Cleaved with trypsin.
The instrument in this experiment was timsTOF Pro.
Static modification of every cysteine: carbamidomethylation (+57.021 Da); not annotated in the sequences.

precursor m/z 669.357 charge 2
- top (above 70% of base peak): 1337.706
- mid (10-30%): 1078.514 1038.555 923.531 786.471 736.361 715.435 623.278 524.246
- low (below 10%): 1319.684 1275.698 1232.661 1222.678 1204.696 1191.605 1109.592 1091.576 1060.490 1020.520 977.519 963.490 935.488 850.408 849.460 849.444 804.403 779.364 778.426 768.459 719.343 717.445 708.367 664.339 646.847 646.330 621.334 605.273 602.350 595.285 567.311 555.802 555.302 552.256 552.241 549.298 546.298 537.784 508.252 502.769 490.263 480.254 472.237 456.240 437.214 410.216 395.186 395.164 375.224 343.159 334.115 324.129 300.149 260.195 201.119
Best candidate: DIADHAILNDLK
Confidence: 99%
Mods: none
Theoretical neutral mass: 1336.6987 Da
Share of listed intensity explained: 81%
Residues the ladder does not order: none
Explained peaks: precursor (1337.706); y8 (923.531); b6 (623.278); y7 (786.471); b7 (736.361); b10 (1078.514); y9 (1038.555); y6 (715.435); a5 (524.246); b5 (552.241); y11 (1222.678); b8 (849.444); y10 (1109.592); b9 (963.490); y10²⁺ 13C (555.802); y10²⁺ (555.302); y5 (602.350); y2 (260.195); y10-H2O (1091.576); a6 (595.285); a7 (708.367); b11 (1191.605); internal IADH (437.214); internal ADH (324.129); y3 (375.224); internal LND (343.159); internal ADHA (395.164); y4-NH3 (472.237); y10-H2O²⁺ (546.298); a9 (935.488); b6-H2O (605.273); y7-H2O (768.459)